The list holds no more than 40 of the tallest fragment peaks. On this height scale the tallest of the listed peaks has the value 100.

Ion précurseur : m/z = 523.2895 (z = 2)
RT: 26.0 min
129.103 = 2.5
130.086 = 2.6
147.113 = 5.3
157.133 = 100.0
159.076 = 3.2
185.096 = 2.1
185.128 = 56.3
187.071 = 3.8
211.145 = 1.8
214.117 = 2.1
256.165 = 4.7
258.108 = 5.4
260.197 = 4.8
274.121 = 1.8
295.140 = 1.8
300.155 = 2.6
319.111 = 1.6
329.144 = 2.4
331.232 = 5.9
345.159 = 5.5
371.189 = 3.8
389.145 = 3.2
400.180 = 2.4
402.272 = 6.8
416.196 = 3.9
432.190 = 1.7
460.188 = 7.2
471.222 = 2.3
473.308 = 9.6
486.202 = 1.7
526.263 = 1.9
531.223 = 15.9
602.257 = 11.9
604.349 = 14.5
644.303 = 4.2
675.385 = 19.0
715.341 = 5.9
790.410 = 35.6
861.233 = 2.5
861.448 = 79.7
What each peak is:
- 129.103: y(1)-H2O
- 130.086: y(1)-NH3
- 147.113: y(1)
- 157.133: a(2)
- 159.076: int(AD-CO)
- 185.128: b(2)
- 187.071: int(AD)
- 214.117: int(AAA)
- 256.165: b(3)
- 258.108: int(ADA)
- 260.197: y(2)
- 274.121: int(AMA)
- 300.155: int(LAD)
- 331.232: y(3)
- 345.159: int(AMAA)
- 371.189: b(4)
- 389.145: int(ADAM)
- 402.272: y(4)
- 473.308: y(5)
- 604.349: y(6)
- 644.303: b(7)
- 675.385: y(7)
- 715.341: b(8)
- 790.410: y(8)
- 861.448: y(9)
Best candidate: ALADAMAAAIK (high)
Modifications: none
Calculated monoisotopic mass: 1044.5638 Da
Error: +0.7 ppm
Intensity explained: 86%
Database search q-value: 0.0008
Precursor neutral mass: 1044.564 Da

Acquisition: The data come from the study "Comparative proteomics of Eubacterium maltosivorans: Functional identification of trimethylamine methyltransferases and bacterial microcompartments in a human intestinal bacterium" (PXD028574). The sample was sourced from Eubacterium maltosivorans. Sample conditions: material: cells; medium: basal medium with 2.5 g/L peptone and 2.5 g/L yeast extract; treatment: choline; dose: 20 mM; time: late exponential phase. Enzymatic digestion was performed using trypsin. Measured on Orbitrap Exploris 480 (HCD).